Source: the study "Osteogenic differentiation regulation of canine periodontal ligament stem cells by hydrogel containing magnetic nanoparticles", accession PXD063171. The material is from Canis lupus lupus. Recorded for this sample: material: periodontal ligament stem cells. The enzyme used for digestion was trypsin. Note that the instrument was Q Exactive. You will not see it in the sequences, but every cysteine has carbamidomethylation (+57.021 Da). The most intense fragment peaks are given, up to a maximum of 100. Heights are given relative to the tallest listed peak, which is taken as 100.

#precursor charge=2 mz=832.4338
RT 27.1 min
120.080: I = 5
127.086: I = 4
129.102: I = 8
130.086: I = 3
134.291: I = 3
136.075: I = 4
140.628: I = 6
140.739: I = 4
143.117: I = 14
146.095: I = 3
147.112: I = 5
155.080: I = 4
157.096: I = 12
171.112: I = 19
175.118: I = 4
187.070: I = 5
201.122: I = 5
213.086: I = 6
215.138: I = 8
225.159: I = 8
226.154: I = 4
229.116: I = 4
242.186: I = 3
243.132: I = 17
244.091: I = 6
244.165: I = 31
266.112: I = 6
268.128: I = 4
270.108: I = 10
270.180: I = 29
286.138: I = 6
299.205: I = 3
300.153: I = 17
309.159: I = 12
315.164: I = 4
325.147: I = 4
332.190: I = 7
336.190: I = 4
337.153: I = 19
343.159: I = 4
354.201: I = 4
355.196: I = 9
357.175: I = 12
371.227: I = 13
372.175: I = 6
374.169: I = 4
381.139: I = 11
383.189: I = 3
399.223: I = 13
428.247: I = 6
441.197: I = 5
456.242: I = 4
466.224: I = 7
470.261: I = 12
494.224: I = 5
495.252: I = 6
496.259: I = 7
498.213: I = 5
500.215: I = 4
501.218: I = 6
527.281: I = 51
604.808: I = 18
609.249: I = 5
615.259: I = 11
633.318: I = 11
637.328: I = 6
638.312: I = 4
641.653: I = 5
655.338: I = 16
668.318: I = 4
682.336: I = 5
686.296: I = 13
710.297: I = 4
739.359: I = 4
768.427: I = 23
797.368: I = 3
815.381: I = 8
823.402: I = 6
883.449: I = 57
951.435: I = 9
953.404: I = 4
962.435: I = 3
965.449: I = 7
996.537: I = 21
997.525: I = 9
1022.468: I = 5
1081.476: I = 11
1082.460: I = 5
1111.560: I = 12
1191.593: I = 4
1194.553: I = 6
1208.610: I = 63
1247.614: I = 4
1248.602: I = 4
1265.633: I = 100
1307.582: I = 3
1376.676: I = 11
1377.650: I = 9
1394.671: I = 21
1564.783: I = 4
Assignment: VGLEGPDIDLQGPEPK (99%)
Monoisotopic mass: 1662.8465 Da; Error: +4.0 ppm; Bond coverage: 14 of 15; Protein: AHNAK nucleoprotein (AHNAK, A0A8C0MJ24); Taxon: Canis lupus; Precursor neutral mass: 1662.853 Da; Residues whose order the peaks leave open: P13-E14
Assigned peaks:
internal GP-CO	127.086
a2	129.102
y1-NH3	130.086
internal GL-CO	143.117
y1	147.112
internal GP	155.080
b2	157.096
internal GL	171.112
internal EG	187.070
internal DI-CO	201.122
internal PD	213.086
internal LE-CO	215.138
y2-H2O	226.154
internal DI	229.116
a3	242.186
internal LE	243.132
y2	244.165
internal GPD	270.108
b3	270.180
internal GLE	300.153
y3-H2O	355.196
internal DLQ	357.175
a4	371.227
internal GPDI	383.189
b4	399.223
a5	428.247
internal PDID	441.197
b5	456.242
y4	470.261
y5	527.281
y11++	604.808
y12++	633.318
y6-H2O	637.328
y6-NH3	638.312
y6	655.338
b7	668.318
internal PDIDLQ	682.336
y7	768.427
y8	883.449
y9	996.537
y10	1111.560
y11-NH3	1191.593
y11	1208.610
y12-H2O	1247.614
y12-NH3	1248.602
y12	1265.633
y13-NH3	1377.650
y13	1394.671
y15	1564.783